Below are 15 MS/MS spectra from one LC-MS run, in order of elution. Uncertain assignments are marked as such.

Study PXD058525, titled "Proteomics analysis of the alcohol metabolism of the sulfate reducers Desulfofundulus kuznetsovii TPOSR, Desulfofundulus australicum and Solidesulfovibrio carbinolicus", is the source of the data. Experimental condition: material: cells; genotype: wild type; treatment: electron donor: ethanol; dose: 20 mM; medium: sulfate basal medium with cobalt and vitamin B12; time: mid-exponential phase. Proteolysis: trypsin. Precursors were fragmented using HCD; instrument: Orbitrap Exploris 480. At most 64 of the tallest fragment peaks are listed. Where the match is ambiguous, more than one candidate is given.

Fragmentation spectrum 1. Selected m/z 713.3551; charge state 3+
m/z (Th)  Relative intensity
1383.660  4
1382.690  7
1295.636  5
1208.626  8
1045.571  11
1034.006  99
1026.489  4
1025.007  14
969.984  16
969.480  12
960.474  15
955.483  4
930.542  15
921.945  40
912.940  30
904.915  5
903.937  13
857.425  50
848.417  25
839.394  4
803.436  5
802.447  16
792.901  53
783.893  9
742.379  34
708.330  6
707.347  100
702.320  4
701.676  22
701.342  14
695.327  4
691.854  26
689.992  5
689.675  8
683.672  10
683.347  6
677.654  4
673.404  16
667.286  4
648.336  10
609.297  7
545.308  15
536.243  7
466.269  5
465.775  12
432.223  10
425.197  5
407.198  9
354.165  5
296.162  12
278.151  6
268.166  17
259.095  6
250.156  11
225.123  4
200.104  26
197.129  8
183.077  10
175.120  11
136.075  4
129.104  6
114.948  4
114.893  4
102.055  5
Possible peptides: unassigned

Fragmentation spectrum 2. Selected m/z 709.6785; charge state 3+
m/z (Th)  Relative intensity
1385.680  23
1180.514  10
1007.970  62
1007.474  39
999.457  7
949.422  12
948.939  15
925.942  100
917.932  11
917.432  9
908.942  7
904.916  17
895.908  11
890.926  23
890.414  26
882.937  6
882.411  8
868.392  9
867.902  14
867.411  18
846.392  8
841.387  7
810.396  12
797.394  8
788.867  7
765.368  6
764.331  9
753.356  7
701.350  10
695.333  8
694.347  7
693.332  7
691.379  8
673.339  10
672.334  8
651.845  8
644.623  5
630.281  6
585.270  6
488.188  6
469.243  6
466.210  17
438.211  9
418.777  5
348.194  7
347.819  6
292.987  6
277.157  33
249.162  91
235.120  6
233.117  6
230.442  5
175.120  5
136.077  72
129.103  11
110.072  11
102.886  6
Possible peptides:
1. IYAGEAHPHEAQKPETLDV and a sodium ion in place of a proton (+21.982 Da), position not fixed by the fragments [0.40]
Peak annotations:
| m/z | ion |
|---|---|
| 925.942 | y17^2 |
| 249.162 | a2 |
| 136.077 | Y immonium |
| 1007.970 | y18^2+i |
| 1007.474 | y18^2 |
| 277.157 | b2 |
| 890.414 | y16^2 |
| 1385.680 | y12 |
| 466.210 | HEAQ internal |
| 917.932 | y17-NH3^2+i |
| 110.072 | H immonium |
| 917.432 | y17-NH3^2 |
| 882.411 | b16-H2O^2 |
| 695.333 | y6 |
| 797.394 | y14^2 |
| 788.867 | y14-NH3^2 |
| 348.194 | b3 |
| 693.332 | y12^2 |
| 753.356 | y13-NH3^2 |
| 233.117 | y2 |
| 235.120 | HP internal |
| 765.368 | b14^2 |

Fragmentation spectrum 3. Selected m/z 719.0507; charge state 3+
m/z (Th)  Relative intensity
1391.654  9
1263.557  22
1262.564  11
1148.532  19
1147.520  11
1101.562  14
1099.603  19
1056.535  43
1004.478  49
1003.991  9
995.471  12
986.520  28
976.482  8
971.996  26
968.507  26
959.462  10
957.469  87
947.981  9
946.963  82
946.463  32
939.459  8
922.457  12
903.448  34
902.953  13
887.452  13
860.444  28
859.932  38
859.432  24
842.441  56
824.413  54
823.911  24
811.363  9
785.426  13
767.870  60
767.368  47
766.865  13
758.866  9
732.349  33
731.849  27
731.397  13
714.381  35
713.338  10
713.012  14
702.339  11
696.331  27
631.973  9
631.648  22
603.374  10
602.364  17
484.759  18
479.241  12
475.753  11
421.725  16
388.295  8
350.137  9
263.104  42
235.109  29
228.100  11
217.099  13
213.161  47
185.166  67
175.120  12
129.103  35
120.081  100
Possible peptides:
1. VIVDKENSTIVDGAGD[-18.0106]GDKIK [0.20]
2. VIVDKENSTIVDGAGDGD[-18.0106]KIK [0.20]
The site of the modification is ambiguous.
Peak annotations (first sequence):
| m/z | ion |
|---|---|
| 957.469 | y10 |
| 185.166 | a2 |
| 842.441 | y9 |
| 213.161 | b2 |
| 1056.535 | y11 |
| 129.103 | y1-H2O |
| 714.381 | y7 |
| 986.520 | b9 |
| 968.507 | b9-H2O |
| 971.996 | y19^2 |
| 1099.603 | b10 |
| 484.759 | b9-H2O^2 |
| 421.725 | y9^2 |
| 785.426 | y8 |
| 922.457 | y18^2 |
| 479.241 | y10^2 |
| 388.295 | y3 |
| 939.459 | y10-H2O |

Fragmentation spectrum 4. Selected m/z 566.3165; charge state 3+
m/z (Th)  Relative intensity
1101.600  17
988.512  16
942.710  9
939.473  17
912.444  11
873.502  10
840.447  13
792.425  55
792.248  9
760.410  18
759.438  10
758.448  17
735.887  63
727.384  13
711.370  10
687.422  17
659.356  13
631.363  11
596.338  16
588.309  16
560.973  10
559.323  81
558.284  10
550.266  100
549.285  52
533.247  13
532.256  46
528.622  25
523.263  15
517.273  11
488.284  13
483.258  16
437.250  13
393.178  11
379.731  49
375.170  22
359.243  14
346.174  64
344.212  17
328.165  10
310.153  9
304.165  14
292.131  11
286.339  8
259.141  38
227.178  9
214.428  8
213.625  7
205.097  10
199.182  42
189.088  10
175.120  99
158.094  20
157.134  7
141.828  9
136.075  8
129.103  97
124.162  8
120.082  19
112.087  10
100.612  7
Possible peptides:
1. LID[-18.0106]SGKIDDAKAELAR [0.50]
2. LIDS[-18.0106]GKIDDAKAELAR [0.35]
The site of the modification is ambiguous.
Peak annotations (first sequence):
| m/z | ion |
|---|---|
| 175.120 | y1 |
| 559.323 | y5 |
| 735.887 | y14^2 |
| 792.425 | y15^2 |
| 379.731 | y7^2 |
| 199.182 | a2 |
| 528.622 | y15^3 |
| 158.094 | y1-NH3 |
| 758.448 | y7 |
| 939.473 | b9 |
| 344.212 | y6^2 |
| 1101.600 | y10 |
| 687.422 | y6 |
| 596.338 | b6 |
| 988.512 | y9 |
| 359.243 | y3 |
| 727.384 | y14-NH3^2 |
| 488.284 | y4 |
| 437.250 | y8^2 |
| 112.087 | R-NH3 immonium |
| 227.178 | b2 |

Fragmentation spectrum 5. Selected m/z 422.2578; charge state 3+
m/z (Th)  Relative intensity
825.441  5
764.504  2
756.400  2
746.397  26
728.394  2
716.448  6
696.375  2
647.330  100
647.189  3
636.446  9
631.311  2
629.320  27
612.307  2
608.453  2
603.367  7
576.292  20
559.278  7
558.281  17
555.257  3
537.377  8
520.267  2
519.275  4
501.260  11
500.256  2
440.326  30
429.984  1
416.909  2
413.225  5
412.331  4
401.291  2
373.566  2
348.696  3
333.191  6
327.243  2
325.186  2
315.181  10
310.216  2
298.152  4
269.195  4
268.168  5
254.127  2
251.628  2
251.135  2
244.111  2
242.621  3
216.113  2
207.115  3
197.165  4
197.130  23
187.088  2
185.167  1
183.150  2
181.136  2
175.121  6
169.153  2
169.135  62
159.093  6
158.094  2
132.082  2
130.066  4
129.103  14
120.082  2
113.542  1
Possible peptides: unknown

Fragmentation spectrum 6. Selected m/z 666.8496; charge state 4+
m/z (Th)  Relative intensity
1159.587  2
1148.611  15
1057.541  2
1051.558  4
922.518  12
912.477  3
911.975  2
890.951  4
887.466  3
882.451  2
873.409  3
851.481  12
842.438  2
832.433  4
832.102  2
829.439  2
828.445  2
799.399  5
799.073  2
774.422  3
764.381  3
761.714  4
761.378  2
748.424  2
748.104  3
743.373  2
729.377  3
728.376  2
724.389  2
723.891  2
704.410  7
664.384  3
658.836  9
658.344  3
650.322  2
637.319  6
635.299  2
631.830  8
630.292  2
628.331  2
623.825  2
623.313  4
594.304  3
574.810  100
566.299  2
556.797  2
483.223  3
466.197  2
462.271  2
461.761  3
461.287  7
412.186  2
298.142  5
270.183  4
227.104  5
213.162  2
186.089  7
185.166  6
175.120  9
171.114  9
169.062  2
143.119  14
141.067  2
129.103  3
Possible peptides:
1. AVVIDDTGAPGVTIANPEAFKDASKR, carrying a sodium ion in place of a proton (+21.982 Da) at an undetermined site [0.90]
Peak annotations:
| m/z | ion |
|---|---|
| 574.810 | y10^2 |
| 1148.611 | y10 |
| 143.119 | a2 |
| 922.518 | y8 |
| 851.481 | y7 |
| 171.114 | b2 |
| 658.836 | y12-NH3^2 |
| 175.120 | y1 |
| 631.830 | y11^2 |
| 704.410 | y6 |
| 461.287 | y4 |
| 186.089 | AN internal |
| 185.166 | VI-CO internal |
| 227.104 | PE internal |
| 298.142 | PEA internal |
| 270.183 | b3 |
| 761.714 | y22^3+i |
| 832.433 | y24^3+i |
| 1051.558 | y9 |
| 623.313 | y11-NH3^2 |
| 774.422 | y14^2 |
| 461.761 | y8^2 |
| 658.344 | y12-H2O^2 |
| 761.378 | y22^3 |
| 635.299 | b6 |
| 566.299 | y10-NH3^2 |
| 412.186 | ANPE internal |
| 724.389 | y13^2+i |
| 213.162 | VI internal |
| 799.073 | y23^3 |
| 723.891 | y13^2 |
| 832.102 | y24^3 |

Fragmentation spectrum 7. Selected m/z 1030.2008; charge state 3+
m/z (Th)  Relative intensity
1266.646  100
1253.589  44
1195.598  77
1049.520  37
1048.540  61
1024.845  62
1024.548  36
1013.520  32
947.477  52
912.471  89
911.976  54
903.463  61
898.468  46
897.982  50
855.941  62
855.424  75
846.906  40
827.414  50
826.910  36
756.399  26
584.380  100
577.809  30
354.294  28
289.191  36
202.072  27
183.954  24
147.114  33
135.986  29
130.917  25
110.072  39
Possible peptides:
1. NGVHD[-18.0106]ALKDHLIENNGIAFGYEDPVVAAK [0.15]
2. NGVHDALKD[-18.0106]HLIENNGIAFGYEDPVVAAK [0.15]
3. NGVHDALKDHLIE[-18.0106]NNGIAFGYEDPVVAAK [0.05]
The site of the modification is ambiguous.
Peak annotations (first sequence):
| m/z | ion |
|---|---|
| 584.380 | y6 |
| 1266.646 | y12 |
| 912.471 | b17^2+i |
| 1195.598 | y11 |
| 855.424 | b16^2 |
| 1048.540 | y10 |
| 903.463 | b17-NH3^2 |
| 911.976 | b17^2 |
| 947.477 | b18^2 |
| 827.414 | b15^2+i |
| 846.906 | b16-NH3^2 |
| 110.072 | H immonium |
| 1049.520 | b20^2 |
| 826.910 | b15^2 |
| 289.191 | y3 |
| 147.114 | y1 |

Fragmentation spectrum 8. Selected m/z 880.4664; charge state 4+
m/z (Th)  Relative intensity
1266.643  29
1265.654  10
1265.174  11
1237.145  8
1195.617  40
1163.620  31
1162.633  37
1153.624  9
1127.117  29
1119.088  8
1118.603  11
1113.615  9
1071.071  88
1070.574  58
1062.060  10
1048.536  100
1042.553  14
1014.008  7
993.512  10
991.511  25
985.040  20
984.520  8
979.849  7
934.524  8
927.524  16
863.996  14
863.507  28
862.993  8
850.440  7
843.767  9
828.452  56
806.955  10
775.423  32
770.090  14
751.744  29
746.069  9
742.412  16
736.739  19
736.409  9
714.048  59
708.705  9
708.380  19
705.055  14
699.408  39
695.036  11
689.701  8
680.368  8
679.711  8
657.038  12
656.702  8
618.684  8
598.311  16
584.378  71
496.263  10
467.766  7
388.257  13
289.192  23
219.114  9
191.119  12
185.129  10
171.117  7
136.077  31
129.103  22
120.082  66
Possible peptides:
1. LAVKNGVHDALKDHLIEN[+0.9840]NGIAFGYEDPVVAAK [0.55]
2. LAVKNGVHDALKDHLIENN[+0.9840]GIAFGYEDPVVAAK [0.25]
3. LAVKN[+0.9840]GVHDALKDHLIENNGIAFGYEDPVVAAK [0.15]
The site of the modification is ambiguous.
Peak annotations (first sequence):
| m/z | ion |
|---|---|
| 1048.536 | y10 |
| 1071.071 | b20^2+i |
| 584.378 | y6 |
| 120.082 | F immonium |
| 714.048 | b20^3 |
| 1070.574 | b20^2 |
| 828.452 | y8 |
| 1195.617 | y11 |
| 699.408 | y7 |
| 1162.633 | b22^2 |
| 775.423 | b22^3 |
| 136.077 | Y immonium |
| 1127.117 | b21^2 |
| 1266.643 | y12 |
| 751.744 | b21^3 |
| 991.511 | y9 |
| 289.192 | y3 |
| 129.103 | y1-H2O |
| 985.040 | b18^2 |
| 598.311 | y11^2 |
| 927.524 | b17^2 |
| 388.257 | y4 |
| 191.119 | AF-CO internal |
| 657.038 | b18^3 |
| 695.036 | b19^3 |
| 1118.603 | b21-NH3^2 |
| 185.129 | b2 |
| 1062.060 | b20-NH3^2 |
| 496.263 | y9^2 |
| 219.114 | AF internal |
| 1153.624 | b22-H2O^2 |
| 934.524 | b9 |
| 618.684 | b17^3 |
| 862.993 | b16^2 |
| 467.766 | b9^2 |

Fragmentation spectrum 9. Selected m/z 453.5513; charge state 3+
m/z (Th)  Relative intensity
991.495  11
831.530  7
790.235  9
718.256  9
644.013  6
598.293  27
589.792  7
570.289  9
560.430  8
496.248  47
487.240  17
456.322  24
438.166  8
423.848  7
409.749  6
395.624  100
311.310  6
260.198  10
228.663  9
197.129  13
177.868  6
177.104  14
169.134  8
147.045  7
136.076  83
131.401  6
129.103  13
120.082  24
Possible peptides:
1. YGFPGDDIPVIK with a calcium ion in place of two protons (+37.947 Da) (unlocalised) [0.40]
Peak annotations:
| m/z | ion |
|---|---|
| 136.076 | Y immonium |
| 496.248 | y9^2 |
| 598.293 | y11^2 |
| 456.322 | y4 |
| 120.082 | F immonium |
| 487.240 | y9-H2O^2 |
| 129.103 | y1-H2O |
| 197.129 | PV internal |
| 991.495 | y9 |
| 260.198 | y2 |
| 228.663 | y4^2 |
| 790.235 | b7 |
| 169.134 | PV-CO internal |

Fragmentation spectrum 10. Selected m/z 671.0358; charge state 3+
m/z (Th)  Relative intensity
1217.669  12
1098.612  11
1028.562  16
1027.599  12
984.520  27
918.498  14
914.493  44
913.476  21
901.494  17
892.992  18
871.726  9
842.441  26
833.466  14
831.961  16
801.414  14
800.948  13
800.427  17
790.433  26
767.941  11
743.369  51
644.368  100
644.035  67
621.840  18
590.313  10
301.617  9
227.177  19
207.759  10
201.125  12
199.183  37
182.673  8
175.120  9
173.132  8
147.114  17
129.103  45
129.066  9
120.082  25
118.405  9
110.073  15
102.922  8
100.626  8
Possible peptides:
1. KIGFEPELLAAVDEVN[-17.0265]KR [0.35]
Peak annotations:
| m/z | ion |
|---|---|
| 743.369 | y6 |
| 914.493 | b8 |
| 984.520 | y9 |
| 842.441 | y7 |
| 120.082 | F immonium |
| 913.476 | y8 |
| 801.414 | b7 |
| 1027.599 | b9 |
| 1098.612 | b10 |
| 175.120 | y1 |

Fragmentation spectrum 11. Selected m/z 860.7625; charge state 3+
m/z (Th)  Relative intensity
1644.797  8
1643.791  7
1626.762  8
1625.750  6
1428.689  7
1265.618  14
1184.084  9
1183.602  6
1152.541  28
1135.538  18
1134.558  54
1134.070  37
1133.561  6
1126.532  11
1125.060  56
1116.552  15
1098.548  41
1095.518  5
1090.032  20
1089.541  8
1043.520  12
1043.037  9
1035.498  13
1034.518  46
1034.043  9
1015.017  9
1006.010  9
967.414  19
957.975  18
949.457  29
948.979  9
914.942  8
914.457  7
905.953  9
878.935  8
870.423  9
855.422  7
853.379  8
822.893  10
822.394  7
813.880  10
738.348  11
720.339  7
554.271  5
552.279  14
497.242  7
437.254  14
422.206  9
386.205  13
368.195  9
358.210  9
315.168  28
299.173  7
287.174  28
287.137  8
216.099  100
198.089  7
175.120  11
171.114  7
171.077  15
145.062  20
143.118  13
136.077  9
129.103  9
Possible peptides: no peptide assigned

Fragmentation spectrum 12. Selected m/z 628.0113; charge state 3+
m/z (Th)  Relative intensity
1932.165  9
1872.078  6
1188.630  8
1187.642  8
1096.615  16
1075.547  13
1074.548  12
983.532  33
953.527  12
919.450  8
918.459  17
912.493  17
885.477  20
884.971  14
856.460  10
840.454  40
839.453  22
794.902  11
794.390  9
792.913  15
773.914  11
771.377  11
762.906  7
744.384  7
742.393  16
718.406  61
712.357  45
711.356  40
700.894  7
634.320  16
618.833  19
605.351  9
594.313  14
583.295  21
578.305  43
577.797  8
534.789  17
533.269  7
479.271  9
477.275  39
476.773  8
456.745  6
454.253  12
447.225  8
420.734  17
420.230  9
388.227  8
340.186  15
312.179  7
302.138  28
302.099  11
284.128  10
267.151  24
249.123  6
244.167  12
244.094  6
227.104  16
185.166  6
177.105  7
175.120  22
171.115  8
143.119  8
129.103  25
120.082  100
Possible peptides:
1. IGFEPELLAAVD[-18.0106]EVNKR [0.65]
2. IGFEPELLAAVDE[-18.0106]VNKR [0.20]
The site of the modification is ambiguous.
Peak annotations (first sequence):
| m/z | ion |
|---|---|
| 120.082 | F immonium |
| 718.406 | y13^2 |
| 983.532 | y9 |
| 175.120 | y1 |
| 885.477 | y16^2+i |
| 912.493 | y8 |
| 1096.615 | y10 |
| 742.393 | y6 |
| 340.186 | PEL internal |
| 884.971 | y16^2 |
| 773.914 | y14-H2O^2 |
| 856.460 | y15^2 |
| 605.351 | y11^2 |
| 143.119 | a2 |
| 447.225 | b4 |
| 171.115 | b2 |
| 456.745 | y8^2 |

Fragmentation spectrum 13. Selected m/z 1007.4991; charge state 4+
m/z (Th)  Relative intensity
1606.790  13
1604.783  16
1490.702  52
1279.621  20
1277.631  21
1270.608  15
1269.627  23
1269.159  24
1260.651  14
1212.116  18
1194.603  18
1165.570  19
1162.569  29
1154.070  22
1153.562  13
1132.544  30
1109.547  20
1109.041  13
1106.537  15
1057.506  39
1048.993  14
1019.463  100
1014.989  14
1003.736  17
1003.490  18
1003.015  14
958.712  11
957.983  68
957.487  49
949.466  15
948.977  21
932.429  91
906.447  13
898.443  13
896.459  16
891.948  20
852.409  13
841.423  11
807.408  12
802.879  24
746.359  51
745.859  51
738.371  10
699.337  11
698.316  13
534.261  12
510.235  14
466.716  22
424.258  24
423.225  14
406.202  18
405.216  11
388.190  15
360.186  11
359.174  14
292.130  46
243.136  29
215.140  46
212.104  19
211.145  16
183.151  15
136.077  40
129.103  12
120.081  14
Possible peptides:
1. EIYQPWHT[-18.0106]FKDNVGISTDPIVNPNFISPHNFMMR [0.20]
2. EIYQPWHTFKD[-18.0106]NVGISTDPIVNPNFISPHNFMMR [0.15]
The site of the modification is ambiguous.
Peak annotations (first sequence):
| m/z | ion |
|---|---|
| 1019.463 | y8 |
| 932.429 | y7 |
| 957.983 | y16^2+i |
| 1490.702 | y12 |
| 746.359 | y12^2+i |
| 745.859 | y12^2 |
| 957.487 | y16^2 |
| 215.140 | a2 |
| 292.130 | YQ internal |
| 136.077 | Y immonium |
| 1057.506 | b18^2 |
| 1132.544 | y9 |
| 243.136 | b2 |
| 1162.569 | b20^2 |
| 424.258 | PIVN internal |
| 802.879 | y13^2 |
| 1154.070 | b20-NH3^2 |
| 466.716 | y7^2 |
| 948.977 | y16-NH3^2 |
| 1279.621 | y10 |
| 1109.547 | y19^2+i |
| 212.104 | NP internal |
| 1165.570 | y20^2 |
| 1003.490 | b26^3 |
| 406.202 | b3 |
| 1212.116 | b21^2 |
| 211.145 | PI internal |
| 1604.783 | y13 |
| 183.151 | PI-CO internal |
| 388.190 | b3-H2O |
| 949.466 | b16^2 |
| 1048.993 | b18-NH3^2 |
| 359.174 | PNF internal |
| 120.081 | F immonium |
| 1014.989 | y17^2 |
| 510.235 | y8^2 |
| 1153.562 | b20-H2O^2 |
| 852.409 | y14^2 |
| 698.316 | y5 |
| 1109.041 | y19^2 |
| 534.261 | b4 |
| 405.216 | IYQ internal |

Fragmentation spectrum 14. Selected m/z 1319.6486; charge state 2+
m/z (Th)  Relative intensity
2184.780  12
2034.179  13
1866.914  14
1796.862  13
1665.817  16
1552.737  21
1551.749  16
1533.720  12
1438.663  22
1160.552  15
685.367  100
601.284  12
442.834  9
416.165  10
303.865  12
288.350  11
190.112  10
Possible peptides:
1. EKLDDAVAMIIYDNMMVPGINER isolated at M+1 [0.90]
Intensity explained: 60%
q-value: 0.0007
Residues the ladder does not order: E1-D5, A6-V7, A8-I10, Y12-D13, N14-V17, P18-R23
Peak annotations:
| m/z | ion |
|---|---|
| 685.367 | y6 |
| 1438.663 | y12 |
| 1551.749 | y13 |
| 1160.552 | y10 |
| 1866.914 | y16 |
| 601.284 | b5 |
| 1533.720 | y13-H2O |

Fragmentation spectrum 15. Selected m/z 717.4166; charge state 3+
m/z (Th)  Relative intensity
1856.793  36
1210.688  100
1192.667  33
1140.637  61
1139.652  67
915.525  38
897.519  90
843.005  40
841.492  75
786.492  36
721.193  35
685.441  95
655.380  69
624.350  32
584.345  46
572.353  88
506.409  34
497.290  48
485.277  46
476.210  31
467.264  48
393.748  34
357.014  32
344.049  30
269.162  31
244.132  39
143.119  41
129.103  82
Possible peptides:
1. GIDKAVASVVAELE[-18.0106]TLAKPTR [0.80]
2. GIDKAVASVVAE[-18.0106]LETLAKPTR [0.05]
The site of the modification is ambiguous.
Peak annotations (first sequence):
| m/z | ion |
|---|---|
| 1210.688 | y11 |
| 685.441 | y6 |
| 897.519 | y8 |
| 572.353 | y5 |
| 841.492 | b9 |
| 655.380 | b7 |
| 1139.652 | y10 |
| 1140.637 | b12 |
| 467.264 | b5-H2O |
| 497.290 | b11-H2O^2 |
| 584.345 | b6 |
| 485.277 | b5 |
| 143.119 | a2 |
| 244.132 | DK internal |
| 786.492 | y7 |
| 393.748 | y7^2 |
| 1192.667 | y11-H2O |